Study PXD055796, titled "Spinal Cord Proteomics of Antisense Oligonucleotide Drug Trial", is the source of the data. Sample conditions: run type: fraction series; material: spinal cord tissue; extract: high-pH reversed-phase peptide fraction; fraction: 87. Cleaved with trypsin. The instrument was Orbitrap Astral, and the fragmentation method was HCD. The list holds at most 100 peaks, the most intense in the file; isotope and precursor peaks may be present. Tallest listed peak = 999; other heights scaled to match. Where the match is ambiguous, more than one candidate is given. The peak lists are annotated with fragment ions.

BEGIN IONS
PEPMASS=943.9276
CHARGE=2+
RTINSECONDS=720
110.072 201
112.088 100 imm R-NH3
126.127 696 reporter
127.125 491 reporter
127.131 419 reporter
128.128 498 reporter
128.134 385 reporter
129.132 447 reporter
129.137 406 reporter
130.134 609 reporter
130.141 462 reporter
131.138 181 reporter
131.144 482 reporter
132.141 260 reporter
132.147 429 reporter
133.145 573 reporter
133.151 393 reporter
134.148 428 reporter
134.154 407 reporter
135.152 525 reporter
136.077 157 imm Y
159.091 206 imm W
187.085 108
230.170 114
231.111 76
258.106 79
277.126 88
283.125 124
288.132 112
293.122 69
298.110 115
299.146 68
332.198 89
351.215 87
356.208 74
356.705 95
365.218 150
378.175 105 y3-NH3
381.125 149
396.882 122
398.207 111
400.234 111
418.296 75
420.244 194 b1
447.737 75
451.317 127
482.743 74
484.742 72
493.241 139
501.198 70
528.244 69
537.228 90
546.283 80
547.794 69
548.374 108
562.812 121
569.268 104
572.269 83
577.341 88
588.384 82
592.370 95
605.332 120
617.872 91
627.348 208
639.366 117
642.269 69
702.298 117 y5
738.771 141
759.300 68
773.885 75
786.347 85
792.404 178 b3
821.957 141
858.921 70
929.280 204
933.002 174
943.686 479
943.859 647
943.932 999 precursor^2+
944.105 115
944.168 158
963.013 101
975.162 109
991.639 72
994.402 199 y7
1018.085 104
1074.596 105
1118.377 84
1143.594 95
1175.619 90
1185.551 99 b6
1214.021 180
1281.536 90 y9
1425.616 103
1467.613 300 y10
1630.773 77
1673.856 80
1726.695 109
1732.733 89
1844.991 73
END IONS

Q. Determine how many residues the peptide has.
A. The peptide has 11 residues.

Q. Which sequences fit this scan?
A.
#1 [TMTpro]-DWWTYEFC[Carbamidomethyl]YGR [0.98]

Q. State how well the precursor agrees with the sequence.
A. With a calculated m/z of 943.9282, the error comes to -0.6 ppm.

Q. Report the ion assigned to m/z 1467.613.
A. m/z 1467.613 is due to y10, that is, the last 10 residues (WWTYEFCYGR), charge 1+.